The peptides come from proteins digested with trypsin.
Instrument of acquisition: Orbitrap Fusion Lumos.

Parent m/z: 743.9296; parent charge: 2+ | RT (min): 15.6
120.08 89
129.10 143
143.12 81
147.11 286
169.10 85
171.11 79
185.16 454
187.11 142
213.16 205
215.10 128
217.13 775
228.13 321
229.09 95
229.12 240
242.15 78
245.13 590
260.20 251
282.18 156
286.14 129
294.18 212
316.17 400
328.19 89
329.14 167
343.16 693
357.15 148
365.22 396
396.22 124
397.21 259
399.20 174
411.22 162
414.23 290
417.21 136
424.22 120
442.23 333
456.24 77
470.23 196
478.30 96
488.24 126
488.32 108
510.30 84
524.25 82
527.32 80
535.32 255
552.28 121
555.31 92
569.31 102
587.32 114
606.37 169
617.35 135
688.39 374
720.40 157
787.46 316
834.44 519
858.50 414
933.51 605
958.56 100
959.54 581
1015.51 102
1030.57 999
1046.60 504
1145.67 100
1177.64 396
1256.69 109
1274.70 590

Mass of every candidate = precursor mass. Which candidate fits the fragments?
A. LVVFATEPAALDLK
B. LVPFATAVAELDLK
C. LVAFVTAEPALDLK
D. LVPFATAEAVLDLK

Select B (LVPFATAVAELDLK).

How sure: near certain
Explained peaks: 147.11 y1; 260.20 y2; 617.35 y5; 688.39 y6; 787.46 y7; 858.50 y8; 959.54 y9; 1030.57 y10; 1177.64 y11; 1274.70 y12; 213.16 b2; 129.10 y1-18; 1256.69 y12-18; 185.16 a2; 242.15 internal AVA; 316.17 internal PFA; 417.21 internal PFAT; 587.32 internal PFATAV; 120.08 immonium F